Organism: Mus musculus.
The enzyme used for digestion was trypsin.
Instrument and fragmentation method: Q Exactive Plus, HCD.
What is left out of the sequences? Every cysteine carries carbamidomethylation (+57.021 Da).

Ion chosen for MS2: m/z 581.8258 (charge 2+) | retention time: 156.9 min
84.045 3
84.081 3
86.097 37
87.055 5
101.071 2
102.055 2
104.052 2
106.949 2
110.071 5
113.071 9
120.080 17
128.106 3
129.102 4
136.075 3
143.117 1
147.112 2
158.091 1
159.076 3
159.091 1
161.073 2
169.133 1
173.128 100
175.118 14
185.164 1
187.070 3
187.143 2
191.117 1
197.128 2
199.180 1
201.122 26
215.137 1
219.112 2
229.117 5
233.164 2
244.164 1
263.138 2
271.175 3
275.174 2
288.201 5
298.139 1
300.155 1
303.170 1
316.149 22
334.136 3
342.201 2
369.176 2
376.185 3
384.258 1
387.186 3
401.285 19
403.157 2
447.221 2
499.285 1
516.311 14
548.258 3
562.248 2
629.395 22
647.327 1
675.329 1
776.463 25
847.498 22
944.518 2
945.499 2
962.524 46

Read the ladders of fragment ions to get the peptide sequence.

At charge 2+, a precursor m/z of 581.8258 gives a neutral mass of 1161.637 Da.

From the C-terminus, the y series, with water plus one proton (19.018) as its origin:
y1 175.118: +156.100 = R
y2 288.201: +113.083 = L/I
y3 401.285: +113.084 = L/I
y4 516.311: +115.026 = D
y5 629.395: +113.084 = L/I
y6 776.463: +147.068 = F
y7 847.498: +71.035 = A
y8 962.524: +115.026 = D
MH+ minus the last y ion: 200.12 = maybe L/I + S, or T + V; order not shown

From a start of one proton (1.007), the b ions read from the N-terminal end:
b2 201.122: +200.115 = maybe L/I + S, or T + V; order not shown
b3 316.149: +115.027 = D
b4 387.186: +71.037 = A

So far the sequence reads [200.115 Da]DAFLDLLR, with masses in place of the unread parts. Each L may be isoleucine.

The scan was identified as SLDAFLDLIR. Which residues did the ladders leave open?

Gap 200.115 -> SL (200.116)
Total: 1161.639 Da calculated, 1161.637 Da from the precursor.

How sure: secure, 99%
Identified fragments: imm. L/I = 86.097, imm. F = 120.080, y1-NH3 = 158.091, int(DA-CO) = 159.076, a2 = 173.128, y1 = 175.118, int(DA) = 187.070, int(AF-CO) = 191.117, b2 = 201.122, int(AF) = 219.112, int(LD) = 229.117, y2-NH3 = 271.175, y2 = 288.201, b3-H2O = 298.139, int(LDA) = 300.155, b3 = 316.149, int(DAF) = 334.136, int(LDL) = 342.201, b4-H2O = 369.176, int(FLD) = 376.185, y3-NH3 = 384.258, b4 = 387.186, y3 = 401.285, int(LDAF) = 447.221, y4-NH3 = 499.285, y4 = 516.311, y5 = 629.395, y6 = 776.463, y7 = 847.498, y8-H2O = 944.518, y8-NH3 = 945.499, y8 = 962.524